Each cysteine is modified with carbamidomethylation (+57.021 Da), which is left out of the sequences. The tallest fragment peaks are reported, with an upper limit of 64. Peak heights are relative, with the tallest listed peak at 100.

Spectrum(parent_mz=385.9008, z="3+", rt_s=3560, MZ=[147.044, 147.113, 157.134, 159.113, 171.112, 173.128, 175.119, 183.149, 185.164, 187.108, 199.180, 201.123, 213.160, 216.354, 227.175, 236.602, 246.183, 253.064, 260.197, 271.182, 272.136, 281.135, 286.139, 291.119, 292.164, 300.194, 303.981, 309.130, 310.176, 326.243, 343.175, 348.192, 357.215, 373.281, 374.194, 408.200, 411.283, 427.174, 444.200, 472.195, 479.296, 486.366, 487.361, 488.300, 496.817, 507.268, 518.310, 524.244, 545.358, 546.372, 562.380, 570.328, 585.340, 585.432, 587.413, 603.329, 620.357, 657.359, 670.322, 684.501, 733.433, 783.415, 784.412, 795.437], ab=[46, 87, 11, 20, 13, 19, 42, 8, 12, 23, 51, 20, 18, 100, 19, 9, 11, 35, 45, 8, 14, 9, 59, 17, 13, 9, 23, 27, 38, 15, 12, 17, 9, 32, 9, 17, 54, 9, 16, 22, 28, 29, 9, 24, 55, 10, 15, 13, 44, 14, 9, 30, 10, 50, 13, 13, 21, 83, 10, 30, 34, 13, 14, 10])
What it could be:
* YGNHVVLLLK: 99%
Molecular formula: C55H90N14O13
Precursor mass error: -0.5 ppm
Intensity explained: 33%
Backbone bonds with an ion: 8 of 9
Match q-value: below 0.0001
From protein: Muellerian-inhibiting factor (AMH, P03972)
Residues the ladder does not order: G2-N3
Matched peaks: 147.113 y1; 496.817 y9++; 411.283 y7++; 585.432 y5; 260.197 y2; 373.281 y3; 684.501 y6; 486.366 y4; 309.130 GNH internal; 488.300 y9-NH3++; 472.195 b4; 408.200 GNHV internal; 444.200 a4; 326.243 VLL internal; 783.415 b7; 236.602 b4++

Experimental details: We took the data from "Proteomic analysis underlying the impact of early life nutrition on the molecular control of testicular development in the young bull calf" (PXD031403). The sample was taken from Bos taurus. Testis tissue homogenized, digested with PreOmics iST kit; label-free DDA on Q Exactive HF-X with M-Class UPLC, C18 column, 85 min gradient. Conditions of this sample: material: testes parenchyma. The enzyme used for digestion was trypsin. Fragmentation method: HCD.